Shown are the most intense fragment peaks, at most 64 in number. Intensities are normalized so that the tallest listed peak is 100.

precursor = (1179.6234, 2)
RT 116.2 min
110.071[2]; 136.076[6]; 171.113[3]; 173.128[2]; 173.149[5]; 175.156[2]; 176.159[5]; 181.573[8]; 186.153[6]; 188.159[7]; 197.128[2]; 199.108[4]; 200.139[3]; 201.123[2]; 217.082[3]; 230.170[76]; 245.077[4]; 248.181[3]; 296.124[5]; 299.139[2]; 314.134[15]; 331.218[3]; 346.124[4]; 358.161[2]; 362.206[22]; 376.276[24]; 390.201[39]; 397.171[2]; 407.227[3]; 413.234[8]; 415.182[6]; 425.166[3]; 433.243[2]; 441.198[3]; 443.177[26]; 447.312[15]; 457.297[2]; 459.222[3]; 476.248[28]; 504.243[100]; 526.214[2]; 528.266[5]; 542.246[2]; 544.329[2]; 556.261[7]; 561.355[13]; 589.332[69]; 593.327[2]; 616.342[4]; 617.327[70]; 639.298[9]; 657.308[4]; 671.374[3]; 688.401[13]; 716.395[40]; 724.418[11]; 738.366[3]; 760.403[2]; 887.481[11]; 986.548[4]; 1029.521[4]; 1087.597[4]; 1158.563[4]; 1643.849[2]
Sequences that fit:
#1 (tmt)-C(cam)NLVPTDEITVYYNAK(tmt), 99%
Monoisotopic mass: 2357.2343 Da | Mass error: -0.9 ppm | Cleavages seen: 13 of 15 | Protein's organism: Mus musculus | Neutral mass: 2357.232 Da | Order not shown by the fragments: P5-D7
Annotation:
376.276,y1
447.312,y2
561.355,y3
724.418,y4
887.481,y5
986.548,y6
1087.597,y7
390.201,b1
504.243,b2
617.327,b3
716.395,b4
1029.521,b7
1158.563,b8
544.329,y3-NH3
362.206,a1
476.248,a2
589.332,a3
688.401,a4
171.113,internal-PT-CO
173.128,internal-TV-CO
197.128,internal-VP
199.108,internal-PT
201.123,internal-TV
217.082,internal-TD
245.077,internal-DE
296.124,internal-PTD-H2O
314.134,internal-PTD
346.124,internal-TDE
358.161,internal-DEI
443.177,internal-PTDE
556.261,internal-PTDEI
657.308,internal-PTDEIT
136.076,Y immonium
230.170,tag ion

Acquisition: This sample is of Mus musculus origin. The sample: strain: C57BL/6J background; material: hippocampus; time: postnatal day 20; extract: total proteome (phospho-enrichment flow-through), high-pH reversed-phase fraction; tmt mix: 5 control and 5 Ndr1/2 double knockout hippocampi; fraction: high-pH fraction 4. The digestion used trypsin. Instrument used: Orbitrap Eclipse. Fragmentation used: HCD.